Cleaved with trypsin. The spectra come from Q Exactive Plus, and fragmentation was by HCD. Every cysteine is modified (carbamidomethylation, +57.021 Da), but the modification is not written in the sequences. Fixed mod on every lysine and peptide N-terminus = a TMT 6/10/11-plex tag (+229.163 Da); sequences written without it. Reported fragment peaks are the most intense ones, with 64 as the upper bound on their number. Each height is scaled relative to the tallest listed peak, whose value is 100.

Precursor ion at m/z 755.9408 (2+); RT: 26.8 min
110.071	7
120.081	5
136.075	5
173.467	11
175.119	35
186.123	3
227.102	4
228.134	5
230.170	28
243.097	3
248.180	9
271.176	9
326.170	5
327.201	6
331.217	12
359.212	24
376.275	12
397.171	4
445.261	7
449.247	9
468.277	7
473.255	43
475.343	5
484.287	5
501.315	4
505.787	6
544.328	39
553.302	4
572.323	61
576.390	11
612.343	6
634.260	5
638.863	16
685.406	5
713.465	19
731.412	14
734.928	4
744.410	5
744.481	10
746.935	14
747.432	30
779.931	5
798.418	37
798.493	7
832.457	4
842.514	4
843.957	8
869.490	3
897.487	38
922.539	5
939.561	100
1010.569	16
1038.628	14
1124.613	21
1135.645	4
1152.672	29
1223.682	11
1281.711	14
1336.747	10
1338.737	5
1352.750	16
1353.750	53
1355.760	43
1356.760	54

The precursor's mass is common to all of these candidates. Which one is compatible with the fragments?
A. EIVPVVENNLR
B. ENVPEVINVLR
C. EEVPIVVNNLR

It's B: ENVPEVINVLR. Matching the b and y ions to the spectrum gives 6 for A, 15 for B and 5 for C.

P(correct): 99%
Annotation: y1 +R = 175.119 | y4 +NVL = 501.315 | y6 +VI = 713.465 | y7 +E = 842.514 | y8 +P = 939.561 | y9 +V = 1038.628 | y10 +N = 1152.672 | b1 +E = 359.212 | b2 +N = 473.255 | b3 +V = 572.323 | b5 +PE = 798.418 | b6 +V = 897.487 | b7 +I = 1010.569 | b8 +N = 1124.613 | b9 +V = 1223.682 | y2-NH3 = 271.176 | y4-NH3 = 484.287 | y8-NH3 = 922.539 | y10-NH3 = 1135.645 | a1 = 331.217 | a2 = 445.261 | a3 = 544.328 | a6 = 869.490 | p-H2O²⁺ = 746.935 | p-NH3²⁺ = 747.432 | internal-PE = 227.102 | internal-IN = 228.134 | internal-VPE = 326.170 | internal-VIN = 327.201 | intact tag = 230.170